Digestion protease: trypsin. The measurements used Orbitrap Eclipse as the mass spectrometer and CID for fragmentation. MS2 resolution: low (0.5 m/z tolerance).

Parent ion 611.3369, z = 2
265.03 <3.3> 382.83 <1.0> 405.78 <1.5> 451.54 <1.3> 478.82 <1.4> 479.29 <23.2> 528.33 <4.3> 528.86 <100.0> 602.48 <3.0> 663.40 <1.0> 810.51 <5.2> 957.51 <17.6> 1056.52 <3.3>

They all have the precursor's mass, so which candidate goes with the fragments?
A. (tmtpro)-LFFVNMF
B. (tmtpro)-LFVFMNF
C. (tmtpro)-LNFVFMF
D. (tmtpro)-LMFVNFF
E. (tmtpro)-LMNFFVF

Option E: (tmtpro)-LMNFFVF. b and y ions matched: 1 for A, 1 for B, 1 for C, 1 for D and 5 for E.

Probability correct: 0.99
Peak labels: y2 at 265.03; p-H2O++ at 602.48; b3 at 663.40; b4 at 810.51; b5 at 957.51; b6 at 1056.52